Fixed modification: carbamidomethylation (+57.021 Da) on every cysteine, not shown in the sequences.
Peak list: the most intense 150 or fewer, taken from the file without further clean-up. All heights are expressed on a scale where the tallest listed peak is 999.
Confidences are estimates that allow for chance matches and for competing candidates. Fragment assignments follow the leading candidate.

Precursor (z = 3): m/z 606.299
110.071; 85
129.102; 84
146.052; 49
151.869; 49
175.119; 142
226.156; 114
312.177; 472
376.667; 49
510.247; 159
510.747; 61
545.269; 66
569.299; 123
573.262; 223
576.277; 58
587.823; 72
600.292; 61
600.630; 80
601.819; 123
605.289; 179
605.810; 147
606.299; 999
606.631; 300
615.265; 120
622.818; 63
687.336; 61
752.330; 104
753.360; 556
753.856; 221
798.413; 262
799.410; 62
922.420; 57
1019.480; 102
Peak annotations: 175.12 (y1), 312.18 (y2), 615.27 (y5), 752.33 (y6), 376.67 (y6 2+), 922.42 (y8), 1019.48 (y9), 510.25 (y9 2+), 622.82 (y11 2+), 687.34 (y12 2+), 573.26 (b5), 798.41 (b7), 601.82 (b11 2+), 753.36 (b14 2+), 545.27 (a5), 600.29 (prec-H2O 3+), 600.63 (prec-NH3 3+), 606.30 (prec 3+), 226.16 (int(PK)), 110.07 (immonium H), 510.75 (y9 2+ M+1), 606.63 (prec 3+ M+1), 753.86 (b14 2+ M+1), 799.41 (b7 M+1)
Best candidate: ARDTEPKPGLHGMDHR
ID confidence: 99%
Elemental formula: C75H121N27O24S
Bonds covered: 8 of 15
Source protein: IQ motif and SEC7 domain-containing protein 1 (Iqsec1, Q8R0S2)
Position in protein: 274-289
Taxon: Mus musculus
Neutral mass: 1815.875 Da
Order not fixed by the main ion series: A1-T4, P6-K7, G9-L10, G12-D14

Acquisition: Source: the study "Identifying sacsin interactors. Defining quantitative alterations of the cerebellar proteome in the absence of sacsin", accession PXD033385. Species in the dataset: Homo sapiens and Mus musculus. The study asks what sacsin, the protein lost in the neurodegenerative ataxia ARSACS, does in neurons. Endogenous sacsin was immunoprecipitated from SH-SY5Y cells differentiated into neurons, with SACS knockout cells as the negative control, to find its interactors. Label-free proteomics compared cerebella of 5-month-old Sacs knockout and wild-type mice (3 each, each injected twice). Sample conditions: strain: C57BL/6; material: cerebellum; genotype: wild type; extract: whole tissue lysate (8 M urea); method: Orbitrap Exploris 480. The peptides result from digestion with trypsin. Fragmentation method: HCD.